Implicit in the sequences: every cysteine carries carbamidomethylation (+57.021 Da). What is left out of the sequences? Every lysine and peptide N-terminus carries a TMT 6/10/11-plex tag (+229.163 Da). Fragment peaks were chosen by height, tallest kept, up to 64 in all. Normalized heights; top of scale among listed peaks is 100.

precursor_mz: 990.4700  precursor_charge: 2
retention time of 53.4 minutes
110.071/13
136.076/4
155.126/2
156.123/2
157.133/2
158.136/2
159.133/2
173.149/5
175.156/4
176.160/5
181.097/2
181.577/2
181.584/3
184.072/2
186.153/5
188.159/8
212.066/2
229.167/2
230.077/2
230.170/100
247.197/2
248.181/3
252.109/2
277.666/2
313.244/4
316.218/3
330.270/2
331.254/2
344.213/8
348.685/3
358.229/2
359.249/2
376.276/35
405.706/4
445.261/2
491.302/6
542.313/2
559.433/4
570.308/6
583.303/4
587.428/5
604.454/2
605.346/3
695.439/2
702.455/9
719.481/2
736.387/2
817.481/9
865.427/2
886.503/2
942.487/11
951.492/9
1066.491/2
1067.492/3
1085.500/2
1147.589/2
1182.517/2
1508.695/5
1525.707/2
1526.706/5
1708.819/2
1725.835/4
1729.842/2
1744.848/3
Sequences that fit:
* KDDS(+79.97)MEMNDK (0.99)
Modifications: phosphorylation on S4 | Elemental formula: C70[13C]12H138N16[15N]3O30PS2 | Calculated mass: 1978.9350 Da | Error: -4.8 ppm | Intensity explained: 50% | Bonds covered: 8 of 9 | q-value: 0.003 | Source protein: Chromatin remodeling protein (PF3D7_1104200, Q8IIW0) | Measured neutral mass: 1978.925 Da | Order taken from the database: S4-M5
Interpreted peaks: 230.170 [whole tag], 376.276 [y1], 817.481 [b3], 702.455 [b2], 491.302 [y2], 587.428 [b1], 559.433 [a1], 605.346 [y3], 736.387 [y4], 886.503 [b4-H3PO4], 865.427 [y5], 359.249 [y1-NH3]

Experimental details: Biological source: Plasmodium falciparum 3D7. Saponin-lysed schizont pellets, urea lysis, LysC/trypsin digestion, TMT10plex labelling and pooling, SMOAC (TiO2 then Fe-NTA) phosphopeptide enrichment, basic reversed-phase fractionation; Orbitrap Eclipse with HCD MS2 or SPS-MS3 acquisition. The sample: strain: 3D7 DiCre PP7-HA:loxP; material: schizonts (saponin-lysed parasite pellet); medium: RPMI 1640 with Albumax II in human erythrocytes; extract: SMOAC phosphopeptide enrichment, basic reversed-phase fractionation; tmt channels: vehicle (DMSO) vs rapamycin-induced PP7 disruption, 5 each; fraction: fraction 4. Proteins were cut into peptides with trypsin. Spectra were recorded on Orbitrap Eclipse using HCD fragmentation.